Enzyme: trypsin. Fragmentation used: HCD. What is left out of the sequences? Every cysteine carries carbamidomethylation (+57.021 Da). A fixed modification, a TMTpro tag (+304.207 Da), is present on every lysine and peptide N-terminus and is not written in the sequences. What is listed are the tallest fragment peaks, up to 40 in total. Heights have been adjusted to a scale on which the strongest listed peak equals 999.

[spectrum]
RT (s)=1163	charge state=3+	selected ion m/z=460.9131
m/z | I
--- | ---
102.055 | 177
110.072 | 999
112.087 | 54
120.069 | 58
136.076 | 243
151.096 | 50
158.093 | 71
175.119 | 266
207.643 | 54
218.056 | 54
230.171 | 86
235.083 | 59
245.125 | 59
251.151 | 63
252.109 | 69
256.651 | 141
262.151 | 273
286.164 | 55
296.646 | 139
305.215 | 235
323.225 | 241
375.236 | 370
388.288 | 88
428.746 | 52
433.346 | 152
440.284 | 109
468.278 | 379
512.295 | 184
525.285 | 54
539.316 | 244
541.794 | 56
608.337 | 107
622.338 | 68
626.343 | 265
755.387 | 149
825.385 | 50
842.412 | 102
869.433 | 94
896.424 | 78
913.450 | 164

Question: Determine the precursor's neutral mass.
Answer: It comes to 1379.717 Da, via (m/z − 1.00728) × 3.

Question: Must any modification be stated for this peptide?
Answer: No, none.

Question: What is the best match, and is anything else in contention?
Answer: YASENHLSR
P(correct): 0.99

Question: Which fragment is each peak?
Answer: 102.055: imm E | 110.072: imm H | 112.087: imm R-NH3 | 136.076: imm Y | 158.093: y1-NH3 | 175.119: y1 | 245.125: y2-NH3 | 251.151: HL internal | 252.109: NH internal | 256.651: y4^2 | 262.151: y2 | 305.215: whole tag | 375.236: y3 | 440.284: a1 | 468.278: b1 | 512.295: y4 | 539.316: b2 | 608.337: b3-H2O | 626.343: b3 | 755.387: b4 | 825.385: y7-NH3 | 842.412: y7 | 869.433: b5 | 896.424: y8-NH3 | 913.450: y8

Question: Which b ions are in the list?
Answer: b1, b2, b3, b4 and b5.

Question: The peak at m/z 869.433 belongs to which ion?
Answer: The peak at m/z 869.433 is the ion b5, which here means the first 5 residues (YASEN), charge 1+.

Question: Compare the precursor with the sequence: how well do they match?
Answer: That is an error of +4.1 ppm, since the calculated m/z is 460.9112.

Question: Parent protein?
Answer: Transmembrane 4 L6 family member 1 (TM4SF1, P30408, Homo sapiens), residues 37 to 45.